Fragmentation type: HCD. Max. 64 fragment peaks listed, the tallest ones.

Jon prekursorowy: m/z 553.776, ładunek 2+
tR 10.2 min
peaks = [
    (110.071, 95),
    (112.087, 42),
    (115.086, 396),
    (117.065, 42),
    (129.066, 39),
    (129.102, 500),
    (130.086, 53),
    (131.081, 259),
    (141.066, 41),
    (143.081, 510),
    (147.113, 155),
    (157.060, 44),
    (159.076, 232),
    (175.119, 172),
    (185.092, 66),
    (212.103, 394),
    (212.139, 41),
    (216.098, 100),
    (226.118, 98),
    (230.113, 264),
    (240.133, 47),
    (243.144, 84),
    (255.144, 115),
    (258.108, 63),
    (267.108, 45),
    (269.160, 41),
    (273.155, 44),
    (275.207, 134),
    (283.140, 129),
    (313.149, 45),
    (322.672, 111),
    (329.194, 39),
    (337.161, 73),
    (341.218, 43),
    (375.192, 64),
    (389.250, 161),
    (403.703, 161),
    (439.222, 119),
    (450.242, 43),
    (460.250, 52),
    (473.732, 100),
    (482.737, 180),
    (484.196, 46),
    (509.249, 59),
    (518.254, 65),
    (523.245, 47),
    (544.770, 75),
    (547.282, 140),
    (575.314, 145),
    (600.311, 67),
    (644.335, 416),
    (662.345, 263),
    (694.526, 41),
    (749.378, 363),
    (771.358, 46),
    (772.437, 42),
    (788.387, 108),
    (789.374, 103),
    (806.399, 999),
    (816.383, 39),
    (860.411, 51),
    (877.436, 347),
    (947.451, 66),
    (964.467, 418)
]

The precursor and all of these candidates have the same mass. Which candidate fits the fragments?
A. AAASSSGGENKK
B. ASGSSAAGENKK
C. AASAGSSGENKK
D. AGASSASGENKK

C, namely AASAGSSGENKK.

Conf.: 99%
Peaks accounted for: y1 = 147.113; y2 = 275.207; y3 = 389.250; y5 = 575.314; y6 = 662.345; y7 = 749.378; y7^2 = 375.192; y8 = 806.399; y8^2 = 403.703; y9 = 877.436; y9^2 = 439.222; y10 = 964.467; y10^2 = 482.737; y11^2 = 518.254; b2 = 143.081; b3 = 230.113; y1-H2O = 129.102; y1-NH3 = 130.086; y6-H2O = 644.335; y6-H2O^2 = 322.672; y8-H2O = 788.387; y8-NH3 = 789.374; y9-NH3 = 860.411; y10-H2O^2 = 473.732; y11-H2O^2 = 509.249; b3-H2O = 212.103; b4-H2O = 283.140; a2 = 115.086; parent-H2O^2 = 544.770; internal-AG = 129.066; internal-AS-CO = 131.081; internal-AS-H2O = 141.066; internal-AS = 159.076; internal-SAG = 216.098; internal-NK = 243.144